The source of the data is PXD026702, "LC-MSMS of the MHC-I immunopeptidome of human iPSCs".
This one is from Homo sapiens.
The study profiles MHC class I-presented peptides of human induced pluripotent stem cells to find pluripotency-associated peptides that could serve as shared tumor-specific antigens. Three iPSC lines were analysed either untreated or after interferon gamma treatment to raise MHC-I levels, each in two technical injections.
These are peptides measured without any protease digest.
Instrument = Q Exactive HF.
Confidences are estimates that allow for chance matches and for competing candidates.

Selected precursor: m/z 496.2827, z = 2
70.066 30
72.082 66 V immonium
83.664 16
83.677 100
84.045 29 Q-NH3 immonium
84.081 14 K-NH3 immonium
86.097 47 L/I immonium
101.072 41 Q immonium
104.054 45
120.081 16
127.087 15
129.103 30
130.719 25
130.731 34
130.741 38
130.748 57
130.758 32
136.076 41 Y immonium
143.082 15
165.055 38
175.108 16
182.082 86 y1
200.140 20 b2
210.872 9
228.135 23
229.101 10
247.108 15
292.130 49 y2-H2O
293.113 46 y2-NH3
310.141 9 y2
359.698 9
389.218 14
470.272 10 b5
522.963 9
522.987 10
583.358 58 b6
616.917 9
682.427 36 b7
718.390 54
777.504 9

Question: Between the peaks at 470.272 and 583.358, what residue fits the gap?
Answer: Peak-to-peak difference 113.086; matches leucine or isoleucine (L/I), residue mass 113.084.

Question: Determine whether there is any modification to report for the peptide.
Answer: Nope.

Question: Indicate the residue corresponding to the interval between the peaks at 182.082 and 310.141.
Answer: They sit 128.059 apart, and that matches glutamine (Q) (residue mass 128.059).

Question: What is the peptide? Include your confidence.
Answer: AKAQALVQY
ID confidence: 0.99

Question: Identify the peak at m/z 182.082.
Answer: The identity of the m/z 182.082 peak is y1: the last residue (Y), charge 1+.

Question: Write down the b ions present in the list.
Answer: b2, b5, b6 and b7.

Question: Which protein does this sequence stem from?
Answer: Ragulator complex protein LAMTOR2 (LAMTOR2, Q9Y2Q5), residues 106 to 114.